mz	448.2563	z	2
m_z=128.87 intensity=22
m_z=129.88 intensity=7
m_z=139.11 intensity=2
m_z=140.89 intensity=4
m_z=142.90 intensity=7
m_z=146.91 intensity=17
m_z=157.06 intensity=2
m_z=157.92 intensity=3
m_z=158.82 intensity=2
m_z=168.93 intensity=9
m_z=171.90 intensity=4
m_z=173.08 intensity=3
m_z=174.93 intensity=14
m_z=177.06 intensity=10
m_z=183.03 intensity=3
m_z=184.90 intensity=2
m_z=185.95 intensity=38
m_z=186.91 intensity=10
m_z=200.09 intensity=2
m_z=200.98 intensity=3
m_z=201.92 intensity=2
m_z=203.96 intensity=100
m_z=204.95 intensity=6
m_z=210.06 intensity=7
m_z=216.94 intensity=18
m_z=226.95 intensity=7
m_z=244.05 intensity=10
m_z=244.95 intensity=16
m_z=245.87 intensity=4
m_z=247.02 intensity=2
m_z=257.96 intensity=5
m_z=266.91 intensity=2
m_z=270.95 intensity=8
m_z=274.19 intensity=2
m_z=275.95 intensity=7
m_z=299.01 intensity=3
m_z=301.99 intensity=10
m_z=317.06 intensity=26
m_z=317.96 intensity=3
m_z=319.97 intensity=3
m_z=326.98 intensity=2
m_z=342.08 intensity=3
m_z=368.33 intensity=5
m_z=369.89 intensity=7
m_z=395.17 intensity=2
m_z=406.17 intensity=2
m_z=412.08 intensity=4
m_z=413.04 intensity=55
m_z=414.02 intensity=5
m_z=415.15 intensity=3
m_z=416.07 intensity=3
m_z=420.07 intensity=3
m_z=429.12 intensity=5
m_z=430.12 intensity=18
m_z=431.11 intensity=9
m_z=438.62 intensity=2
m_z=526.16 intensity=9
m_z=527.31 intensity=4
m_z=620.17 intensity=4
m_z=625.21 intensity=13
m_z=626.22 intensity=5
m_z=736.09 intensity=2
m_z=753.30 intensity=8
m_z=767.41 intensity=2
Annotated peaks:
ion	m/z
y1	146.91
y2	275.95
y3	413.04
y4	526.16
y5	625.21
y6	753.30
b2	142.90
b3	270.95
b6	620.17
y1-H2O	128.87
y2-H2O	257.96
y3-H2O	395.17
a4	342.08
y3 isotope	414.02
y4 isotope	527.31
y5 isotope	626.22
Call: AAQVLHEK
Match confidence: 0.99
Competing matches: nothing close
Modifications: none
Calculated monoisotopic mass: 894.4923 Da
Precursor mass error: +6.4 ppm
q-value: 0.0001
Protein: Ribokinase (rbsK, P0A9J7)
Residues: 208-215
Precursor neutral mass: 894.498 Da
Residues the ladder does not order: none

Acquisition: The biological material was derived from Escherichia coli. The study compares the proteome of Escherichia coli in exponential growth in LB with cells that were suddenly shifted to carbon-free M9 salts for 4 hours. Each condition has two biological replicates, analysed label-free. Conditions of this sample: material: cells. Digestion: trypsin. The spectra come from LTQ Orbitrap Elite, and fragmentation was by CID. Fragments were measured at unit resolution, so match them within 0.5 m/z.